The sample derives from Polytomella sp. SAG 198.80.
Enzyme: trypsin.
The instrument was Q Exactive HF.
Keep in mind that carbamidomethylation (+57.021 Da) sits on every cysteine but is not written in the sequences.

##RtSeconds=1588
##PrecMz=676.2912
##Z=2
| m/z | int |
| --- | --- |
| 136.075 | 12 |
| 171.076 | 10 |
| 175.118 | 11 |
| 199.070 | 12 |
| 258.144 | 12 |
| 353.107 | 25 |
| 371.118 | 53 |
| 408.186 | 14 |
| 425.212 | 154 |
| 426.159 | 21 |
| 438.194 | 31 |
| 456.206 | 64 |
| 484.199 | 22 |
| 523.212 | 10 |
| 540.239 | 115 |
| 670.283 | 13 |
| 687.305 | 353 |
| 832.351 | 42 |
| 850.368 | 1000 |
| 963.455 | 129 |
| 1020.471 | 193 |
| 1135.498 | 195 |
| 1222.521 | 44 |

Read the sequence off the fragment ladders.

The uncharged mass of the precursor at m/z 676.2912 (2+) is 1350.568 Da.

We read the y series from the C-terminus, starting from water plus a proton (19.018):
y1 175.118: +156.100 = R
y3 425.212: +250.094 = a gap that may be S + Y (this step gives no order)
y4 540.239: +115.027 = D
y5 687.305: +147.066 = F
y6 850.368: +163.063 = Y
y7 963.455: +113.087 = L/I
y8 1020.471: +57.016 = G
y9 1135.498: +115.027 = possibly D
y10 1222.521: +87.023 = S
The last y ion falls 129.05 short of MH+, which corresponds to E

Result: ES[115.027 Da]GLYFD[250.094 Da]R, incomplete where a mass is shown. Mass does not tell L from I, so L stands for either.

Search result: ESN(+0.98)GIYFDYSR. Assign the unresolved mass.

N(+0.98) accounts for the 115.027 gap (calc. 115.027).
YS accounts for the 250.094 gap (calc. 250.095).
Total: 1350.573 Da calculated, 1350.568 Da from the precursor.

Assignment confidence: 99%
Matched peaks:
y1: 175.118
y3: 425.212
y4: 540.239
y5: 687.305
y6: 850.368
y7: 963.455
y8: 1020.471
y9: 1135.498
y10: 1222.521
y3-NH3: 408.186
y4-NH3: 523.212
y5-NH3: 670.283
y6-H2O: 832.351
b2-H2O: 199.070
b4-H2O: 371.118
b5-H2O: 484.199
Imm-Y: 136.075